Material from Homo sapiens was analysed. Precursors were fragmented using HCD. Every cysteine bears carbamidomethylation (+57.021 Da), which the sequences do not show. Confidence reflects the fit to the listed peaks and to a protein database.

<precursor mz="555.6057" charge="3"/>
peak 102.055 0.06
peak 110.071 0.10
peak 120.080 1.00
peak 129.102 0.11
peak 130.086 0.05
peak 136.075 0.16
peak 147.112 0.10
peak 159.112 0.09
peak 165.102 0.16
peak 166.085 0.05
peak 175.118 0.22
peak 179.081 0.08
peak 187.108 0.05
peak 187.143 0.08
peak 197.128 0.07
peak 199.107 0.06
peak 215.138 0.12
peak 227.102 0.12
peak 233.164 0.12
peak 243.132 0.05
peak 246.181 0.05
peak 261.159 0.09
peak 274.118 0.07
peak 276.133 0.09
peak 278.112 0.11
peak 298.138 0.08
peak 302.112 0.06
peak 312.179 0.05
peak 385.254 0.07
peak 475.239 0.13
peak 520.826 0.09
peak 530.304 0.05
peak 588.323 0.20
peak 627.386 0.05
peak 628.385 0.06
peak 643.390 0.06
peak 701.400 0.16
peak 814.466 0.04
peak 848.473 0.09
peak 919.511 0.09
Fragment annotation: 175.118 (y1+), 312.179 (y2+), 475.239 (y3+), 588.323 (y4+), 701.400 (y5+), 848.473 (y6+), 919.511 (y7+), 276.133 (b2+), 199.107 (int. PE-CO), 227.102 (int. PE), 233.164 (int. FL-CO), 261.159 (int. FL), 298.138 (int. PEA), 102.055 (Imm-E), 110.071 (Imm-H), 120.080 (Imm-F), 136.075 (Imm-Y)
Likeliest peptide: FQEDPEAFLLYHR (almost certain, 99%)
Modified residues: none; Molecular formula: C78H109N19O22; Calculated mass: 1663.7995 Da; Mass error: -2.5 ppm; Intensity explained: 62%; Species: Homo sapiens